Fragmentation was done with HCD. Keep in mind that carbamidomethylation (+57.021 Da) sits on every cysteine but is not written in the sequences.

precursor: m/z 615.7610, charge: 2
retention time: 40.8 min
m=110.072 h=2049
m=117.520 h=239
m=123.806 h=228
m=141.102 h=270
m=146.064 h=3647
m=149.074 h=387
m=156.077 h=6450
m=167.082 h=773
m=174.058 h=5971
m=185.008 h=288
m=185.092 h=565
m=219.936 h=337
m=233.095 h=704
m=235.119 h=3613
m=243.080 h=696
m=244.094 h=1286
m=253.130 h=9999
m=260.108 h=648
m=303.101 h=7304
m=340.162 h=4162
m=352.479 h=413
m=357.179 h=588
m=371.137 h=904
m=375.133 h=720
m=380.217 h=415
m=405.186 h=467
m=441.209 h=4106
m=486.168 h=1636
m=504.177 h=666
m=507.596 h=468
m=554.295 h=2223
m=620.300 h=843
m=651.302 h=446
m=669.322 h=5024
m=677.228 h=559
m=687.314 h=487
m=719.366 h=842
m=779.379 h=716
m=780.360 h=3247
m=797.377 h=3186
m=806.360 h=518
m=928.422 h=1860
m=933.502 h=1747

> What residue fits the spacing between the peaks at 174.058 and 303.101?
Measured gap 129.043 versus residue mass 129.043: a match to glutamate (E).

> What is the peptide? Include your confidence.
(ac)-MEMQDLTSPH (99%)

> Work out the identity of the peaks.
  156.08 y1
  253.13 y2
  340.16 y3
  441.21 y4
  554.30 y5
  669.32 y6
  797.38 y7
  928.42 y8
  174.06 b1
  303.10 b2
  677.23 b5
  235.12 y2-H2O
  780.36 y7-NH3
  146.06 a1
  167.08 int. SP-H2O
  185.09 int. SP
  244.09 int. QD
  260.11 int. MQ
  357.18 int. QDL
  375.13 int. MQD
  504.18 int. EMQD
  110.07 imm. H